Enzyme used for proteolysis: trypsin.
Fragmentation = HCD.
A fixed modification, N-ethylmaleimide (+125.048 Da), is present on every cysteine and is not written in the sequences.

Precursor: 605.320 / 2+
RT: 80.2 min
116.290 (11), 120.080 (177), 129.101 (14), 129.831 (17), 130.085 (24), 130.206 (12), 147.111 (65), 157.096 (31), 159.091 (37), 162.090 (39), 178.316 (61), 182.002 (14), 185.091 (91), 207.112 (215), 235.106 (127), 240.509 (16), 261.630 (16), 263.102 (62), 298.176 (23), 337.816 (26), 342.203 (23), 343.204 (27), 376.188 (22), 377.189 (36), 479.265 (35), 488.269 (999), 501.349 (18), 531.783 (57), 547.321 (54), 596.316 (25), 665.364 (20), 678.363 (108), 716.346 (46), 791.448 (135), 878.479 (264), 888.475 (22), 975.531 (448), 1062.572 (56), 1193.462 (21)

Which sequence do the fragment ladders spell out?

The neutral mass is 1208.625 Da for the 2+ precursor at m/z 605.320.

Reading from the C-terminal end, the y series starts at water plus a proton (19.018):
y1 147.111: +128.093 = K
y 547.321: +400.210 = an unassigned stretch
y 678.363: +131.042 = M
y 791.448: +113.085 = L/I
y 878.479: +87.031 = S
y 975.531: +97.052 = P
y 1062.572: +87.041 = S
Last y ion to MH+: 147.06 = F

That gives FSPSLM<400.210>K; these steps do not settle the rest. Each L may be isoleucine.

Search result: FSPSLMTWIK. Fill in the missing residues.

400.210: TWI, 400.211 by calculation
Total: 1208.626 Da calculated, 1208.625 Da from the precursor.

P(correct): 99%
Peaks accounted for:
- imm(F), 120.080
- y1-H2O+, 129.101
- y1-NH3+, 130.085
- y1+, 147.111
- SP-CO internal, 157.096
- imm(W), 159.091
- SP internal, 185.091
- a2+, 207.112
- b2+, 235.106
- PSL internal, 298.176
- y8-H2O++, 479.265
- y8++, 488.269
- y9++, 531.783
- y4+, 547.321
- parent-H2O++, 596.316
- y5+, 678.363
- PSLMTW internal, 716.346
- y6+, 791.448
- y7+, 878.479
- y8+, 975.531
- y9+, 1062.572